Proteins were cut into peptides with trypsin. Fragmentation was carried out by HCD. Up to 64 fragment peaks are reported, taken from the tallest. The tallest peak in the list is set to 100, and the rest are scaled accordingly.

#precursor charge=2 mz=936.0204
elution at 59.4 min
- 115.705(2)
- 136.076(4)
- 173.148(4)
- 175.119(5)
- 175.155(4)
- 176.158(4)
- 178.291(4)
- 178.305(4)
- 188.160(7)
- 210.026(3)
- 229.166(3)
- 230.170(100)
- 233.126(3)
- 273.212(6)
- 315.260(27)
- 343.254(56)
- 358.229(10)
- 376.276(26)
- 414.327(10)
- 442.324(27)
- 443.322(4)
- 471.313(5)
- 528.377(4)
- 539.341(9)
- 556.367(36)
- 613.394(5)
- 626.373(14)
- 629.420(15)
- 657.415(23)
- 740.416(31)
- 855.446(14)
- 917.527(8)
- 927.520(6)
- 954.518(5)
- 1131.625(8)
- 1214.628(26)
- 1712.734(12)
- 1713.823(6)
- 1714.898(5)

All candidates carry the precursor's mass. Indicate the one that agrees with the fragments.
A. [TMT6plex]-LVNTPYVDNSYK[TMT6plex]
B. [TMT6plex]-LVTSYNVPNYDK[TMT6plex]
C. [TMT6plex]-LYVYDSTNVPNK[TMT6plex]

Candidate A.

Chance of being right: 0.99
Identified fragments:
y(1)+ 376.276
y(2)+ 539.341
y(3)+ 626.373
y(4)+ 740.416
y(5)+ 855.446
y(6)+ 954.518
y(8)+ 1214.628
b(1)+ 343.254
b(2)+ 442.324
b(3)+ 556.367
b(4)+ 657.415
b(6)+ 917.527
b(8)+ 1131.625
a(1)+ 315.260
a(2)+ 414.327
a(3)+ 528.377
a(4)+ 629.420
imm. Y 136.076
intact tag 230.170